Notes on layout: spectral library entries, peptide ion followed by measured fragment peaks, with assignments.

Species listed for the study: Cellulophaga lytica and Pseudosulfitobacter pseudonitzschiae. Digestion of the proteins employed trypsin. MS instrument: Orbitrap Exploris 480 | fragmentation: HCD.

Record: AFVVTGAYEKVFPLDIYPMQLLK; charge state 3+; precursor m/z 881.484
120.0808 / 47 (F immonium)
129.1025 / 17 (y1-18)
136.0755 / 10 (Y immonium)
147.1128 / 7 (y1)
171.1493 / 12 (int VV-28)
183.1490 / 10 (int PL-28)
191.1180 / 46 (a2)
199.1444 / 6 (int VV)
201.1245 / 7 (int VT)
211.1443 / 6 (int PL)
219.1129 / 100 (b2)
240.1342 / 7
260.1972 / 7 (y2)
273.1596 / 11
318.1814 / 88 (b3)
326.1715 / 26 (int PLD)
357.1600 / 17 (int PMQ)
373.2796 / 7 (y3)
389.2548 / 7 (a4)
411.2604 / 7
417.2500 / 16 (b4)
419.2292 / 8
439.2566 / 8 (int PLDI)
470.2439 / 14 (int PMQL)
501.3487 / 7
518.2975 / 12 (b5)
522.2216 / 7
583.3228 / 10 (b11^2)
602.3230 / 8 (int PLDIY)
646.3544 / 10 (b7)
648.3348 / 16 (b12-17^2)
650.3157 / 10
665.8755 / 18 (y11^2)
667.3376 / 7
729.4330 / 96 (y6)
731.4020 / 7
739.4115 / 10 (y12^2)
746.3893 / 6
749.3823 / 27
795.4038 / 15
848.4570 / 15
852.9887 / 9 (y14^2)
892.4966 / 54 (y7)
896.4528 / 21
938.4557 / 9 (b9)
995.5198 / 16
999.0465 / 6 (y16^2)
1005.5798 / 30 (y8)
1063.0798 / 23 (y18^2)
1066.5663 / 9 (b10)
1094.5776 / 8
1113.6028 / 46 (y19^2)
1114.5789 / 18
1120.6072 / 40 (y9)
1163.1328 / 27 (y20^2)
1165.6263 / 32 (b11)
1212.6813 / 9
1221.6194 / 6
1233.6896 / 18 (y10)
1234.6624 / 7
1312.6967 / 27 (b12)
1330.7449 / 87 (y11)
1477.8162 / 31 (y12)
1576.8822 / 13 (y13)
Certainty: 99%

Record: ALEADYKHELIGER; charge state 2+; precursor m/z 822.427
110.0717 / 11 (H immonium)
129.1024 / 21
136.0755 / 7 (Y immonium)
157.1335 / 33 (a2)
175.1190 / 22 (y1)
185.1284 / 32 (b2)
292.1665 / 10 (int YK)
298.1031 / 6 (int EAD-18)
310.1758 / 7
314.1706 / 23 (b3)
316.1141 / 12 (int EAD)
332.1924 / 5
343.1985 / 12
361.1837 / 28 (y3)
381.2150 / 13
385.2092 / 7 (b4)
415.1720 / 8
427.2289 / 11 (y7^2)
442.2664 / 9
460.2881 / 8
474.2688 / 14 (y4)
480.2817 / 7
495.2906 / 8
500.2355 / 22 (b5)
513.3015 / 6
572.8093 / 23 (y9^2)
575.3091 / 6
587.3535 / 20 (y5)
588.3464 / 5
630.3249 / 11 (y10^2)
663.3012 / 9 (b6)
665.8402 / 25 (y11^2)
666.3442 / 29 (y11^2 13C)
683.8932 / 15
716.3964 / 31 (y6)
721.3619 / 13 (y12-18^2)
721.8567 / 14 (y12-17^2)
730.3648 / 32 (y12^2)
744.3312 / 5
786.9067 / 8 (y13^2)
787.4056 / 15 (y13^2 13C)
794.4985 / 11
804.4440 / 6
804.9108 / 8
805.3985 / 10
813.4204 / 19 (precursor-18^2)
813.9205 / 34 (precursor-17^2)
814.4107 / 20
853.4535 / 100 (y7)
900.5612 / 10
910.4415 / 20 (b8-18)
970.5014 / 5
981.5493 / 40 (y8)
1057.4968 / 9 (b9)
1114.6803 / 7
1144.6139 / 26 (y9)
1170.5734 / 5 (b10)
1171.5804 / 5 (b10 13C)
1229.7158 / 8
1259.6354 / 20 (y10)
1283.6748 / 10 (b11)
1284.6559 / 7
1330.6776 / 18 (y11)
1459.7211 / 13 (y12)
Certainty: 99%